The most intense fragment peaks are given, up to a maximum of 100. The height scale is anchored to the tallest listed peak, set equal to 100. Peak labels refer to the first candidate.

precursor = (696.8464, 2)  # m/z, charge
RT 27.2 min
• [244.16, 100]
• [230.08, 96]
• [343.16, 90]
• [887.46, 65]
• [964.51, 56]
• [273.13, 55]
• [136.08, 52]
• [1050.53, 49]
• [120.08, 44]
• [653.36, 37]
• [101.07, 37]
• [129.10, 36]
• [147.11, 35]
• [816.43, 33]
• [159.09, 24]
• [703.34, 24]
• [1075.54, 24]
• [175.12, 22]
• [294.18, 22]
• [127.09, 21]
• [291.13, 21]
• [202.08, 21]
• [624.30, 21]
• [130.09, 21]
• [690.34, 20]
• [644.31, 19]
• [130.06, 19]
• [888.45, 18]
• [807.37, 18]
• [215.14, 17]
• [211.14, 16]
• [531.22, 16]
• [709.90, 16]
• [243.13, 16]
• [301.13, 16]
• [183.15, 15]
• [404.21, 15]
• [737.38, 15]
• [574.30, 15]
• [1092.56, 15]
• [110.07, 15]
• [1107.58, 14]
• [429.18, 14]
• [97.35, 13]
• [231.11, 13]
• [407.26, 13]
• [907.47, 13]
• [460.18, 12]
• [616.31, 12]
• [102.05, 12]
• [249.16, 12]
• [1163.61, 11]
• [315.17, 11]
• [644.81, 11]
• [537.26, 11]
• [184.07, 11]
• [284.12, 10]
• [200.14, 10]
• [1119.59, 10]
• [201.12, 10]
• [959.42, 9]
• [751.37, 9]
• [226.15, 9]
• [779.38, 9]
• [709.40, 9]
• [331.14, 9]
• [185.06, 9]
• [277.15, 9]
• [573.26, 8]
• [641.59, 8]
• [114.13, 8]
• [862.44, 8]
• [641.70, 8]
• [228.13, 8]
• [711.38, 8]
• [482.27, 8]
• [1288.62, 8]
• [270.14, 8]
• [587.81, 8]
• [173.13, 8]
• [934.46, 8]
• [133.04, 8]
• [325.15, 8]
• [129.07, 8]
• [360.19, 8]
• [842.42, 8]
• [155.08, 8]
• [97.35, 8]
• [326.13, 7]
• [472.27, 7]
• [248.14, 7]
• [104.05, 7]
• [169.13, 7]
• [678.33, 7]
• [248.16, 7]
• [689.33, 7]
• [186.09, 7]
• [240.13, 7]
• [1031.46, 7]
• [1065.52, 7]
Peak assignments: y1 147.11, y2 244.16, y5 574.30, y6 703.34, y7 816.43, y8 887.46, y9 1050.53, y10 1163.61, b2 230.08, b3 343.16, b6 690.34, y1-18 129.10, y1-17 130.09, y2-18 226.15, b3-18 325.15, b3-17 326.13, a2 202.08, a3 315.17, int(C[Carbamidomethyl]GI) 331.14, int(LEC[Carbamidomethyl]G) 460.18, imm. E 102.05, imm. C(cam) 133.04, imm. Y 136.08
Call: NDLYALEC[Carbamidomethyl]GIPK (confident)
Modified residues: carbamidomethylation on C8
Elemental formula: C61H97N15O20S
Mass error: +2.0 ppm
Backbone bonds with an ion: 8 of 11
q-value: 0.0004
Order not shown by the fragments: N1-D2, C8-I10

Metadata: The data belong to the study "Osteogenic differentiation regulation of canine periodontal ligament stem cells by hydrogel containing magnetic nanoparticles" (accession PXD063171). Source species: Canis lupus lupus. Sample conditions: material: periodontal ligament stem cells. The peptides come from proteins digested with trypsin. Instrument: Q Exactive.